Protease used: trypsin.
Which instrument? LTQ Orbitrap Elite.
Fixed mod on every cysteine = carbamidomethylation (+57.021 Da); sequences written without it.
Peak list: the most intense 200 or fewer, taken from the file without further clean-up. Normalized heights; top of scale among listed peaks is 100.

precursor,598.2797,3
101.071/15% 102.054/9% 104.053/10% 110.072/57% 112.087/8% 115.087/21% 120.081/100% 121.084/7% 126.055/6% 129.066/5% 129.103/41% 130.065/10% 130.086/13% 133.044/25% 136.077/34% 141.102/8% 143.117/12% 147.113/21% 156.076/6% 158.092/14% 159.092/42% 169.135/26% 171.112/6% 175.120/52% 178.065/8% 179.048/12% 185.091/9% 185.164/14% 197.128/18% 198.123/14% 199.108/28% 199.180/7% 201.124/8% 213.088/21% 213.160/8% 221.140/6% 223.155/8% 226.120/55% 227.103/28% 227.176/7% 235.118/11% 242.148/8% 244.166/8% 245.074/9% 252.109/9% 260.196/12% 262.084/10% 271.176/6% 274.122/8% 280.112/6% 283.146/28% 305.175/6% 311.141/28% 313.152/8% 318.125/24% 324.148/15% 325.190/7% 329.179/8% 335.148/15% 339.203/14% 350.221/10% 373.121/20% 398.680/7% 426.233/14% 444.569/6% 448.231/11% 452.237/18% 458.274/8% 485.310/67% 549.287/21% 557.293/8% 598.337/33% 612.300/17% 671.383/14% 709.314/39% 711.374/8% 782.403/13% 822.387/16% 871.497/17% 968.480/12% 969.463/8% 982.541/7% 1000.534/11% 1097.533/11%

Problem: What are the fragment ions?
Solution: 110.072 = imm(H) | 112.087 = imm(R-NH3) | 120.081 = imm(F) | 121.084 = imm(F) M+1 | 133.044 = imm(C(cam)) | 158.092 = b2++ | 159.092 = imm(W) | 175.120 = y1+ | 318.125 = y2-NH3+ | 324.148 = b5-NH3++ | 335.148 = y2+ | 448.231 = y3+ | 452.237 = b3+ | 549.287 = b4+ | 709.314 = y5+ | 822.387 = y6+ | 969.463 = y7+

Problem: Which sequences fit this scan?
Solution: KWHPDCFLCTICR
Certainty: almost certain
Also possible: none